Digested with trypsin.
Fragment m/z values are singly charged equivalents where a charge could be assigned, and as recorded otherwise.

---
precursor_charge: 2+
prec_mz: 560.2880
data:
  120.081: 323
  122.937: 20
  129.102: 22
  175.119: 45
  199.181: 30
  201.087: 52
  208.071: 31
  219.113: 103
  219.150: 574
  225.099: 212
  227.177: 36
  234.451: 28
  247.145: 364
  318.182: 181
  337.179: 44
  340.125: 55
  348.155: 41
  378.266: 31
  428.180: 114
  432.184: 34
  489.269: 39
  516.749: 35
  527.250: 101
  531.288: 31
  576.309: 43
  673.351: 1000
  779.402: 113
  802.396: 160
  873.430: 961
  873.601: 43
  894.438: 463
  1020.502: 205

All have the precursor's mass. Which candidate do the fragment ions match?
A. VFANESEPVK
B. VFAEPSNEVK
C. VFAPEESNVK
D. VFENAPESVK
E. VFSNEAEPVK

Option B, VFAEPSNEVK. The b and y ions that match come to 5 for A, 8 for B, 6 for C, 3 for D and 3 for E.

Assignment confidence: 0.99
Fragment annotation:
Imm-F	120.081
y1-H2O	129.102
int(AE)	201.087
int(FA)	219.113
a2	219.150
b2	247.145
b3	318.182
y6²⁺	337.179
int(FAE)	348.155
int(EPSN)	428.180
y4	489.269
int(PSNEV)	527.250
y6	673.351
y7	802.396
y8	873.430
y9	1020.502